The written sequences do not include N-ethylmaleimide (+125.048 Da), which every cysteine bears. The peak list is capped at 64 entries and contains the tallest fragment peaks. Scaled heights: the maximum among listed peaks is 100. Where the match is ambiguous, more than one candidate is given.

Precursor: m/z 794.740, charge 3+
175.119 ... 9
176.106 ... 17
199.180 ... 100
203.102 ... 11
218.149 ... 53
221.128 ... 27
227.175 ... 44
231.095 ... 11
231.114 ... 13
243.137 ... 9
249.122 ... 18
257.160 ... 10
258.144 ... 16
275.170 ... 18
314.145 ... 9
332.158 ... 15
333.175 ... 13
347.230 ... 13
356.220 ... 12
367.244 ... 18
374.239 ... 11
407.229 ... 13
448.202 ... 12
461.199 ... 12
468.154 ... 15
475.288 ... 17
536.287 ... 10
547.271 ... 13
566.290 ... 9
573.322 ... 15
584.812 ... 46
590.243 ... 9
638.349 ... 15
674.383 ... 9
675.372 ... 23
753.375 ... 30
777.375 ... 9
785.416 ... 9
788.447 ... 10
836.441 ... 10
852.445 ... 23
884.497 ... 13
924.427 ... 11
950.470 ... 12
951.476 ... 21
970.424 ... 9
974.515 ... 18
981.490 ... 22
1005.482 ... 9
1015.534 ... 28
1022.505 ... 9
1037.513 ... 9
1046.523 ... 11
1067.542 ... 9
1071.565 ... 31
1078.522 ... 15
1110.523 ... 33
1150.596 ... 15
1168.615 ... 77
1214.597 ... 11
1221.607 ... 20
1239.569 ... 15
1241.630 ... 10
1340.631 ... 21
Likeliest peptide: IIEQCLNKM(ox)PPGEIKVDDAK
Reliability: secure, 99%
Formula: C103H172N26O34S2
Theoretical neutral mass: 2381.1971 Da
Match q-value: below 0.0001
Species: Rattus norvegicus
Measured neutral mass: 2381.198 Da
Ions assigned: 199.18 = a2; 218.15 = y2; 227.18 = b2; 333.18 = y3; 356.22 = b3; 448.20 = y4; 536.29 = y10++; 547.27 = y5; 584.81 = y11++; 675.37 = y6; 788.45 = y7; 974.52 = y9; 1005.48 = y17-NH3++; 1046.52 = y18-CH4SO++; 1067.54 = b8; 1071.57 = y10; 1078.52 = y18++; 1150.60 = y11-H2O; 1168.62 = y11; 1214.60 = b9
Looks chimeric with: LPRPPPPEMPESLK [z=2] - 347.23 = y3; 367.24 = b3; 573.32 = y5; 884.50 = b8; 1015.53 = b9; 1241.63 = b11

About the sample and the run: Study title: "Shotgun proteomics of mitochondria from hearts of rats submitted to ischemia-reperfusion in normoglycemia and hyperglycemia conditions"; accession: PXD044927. Source organism: Rattus norvegicus. Sample details: material: cardiac mitochondria; treatment: ex vivo ischemia-reperfusion; medium: hyperglycemic Krebs-Henseleit buffer. Proteolysis: trypsin. The instrument used was Q Exactive HF.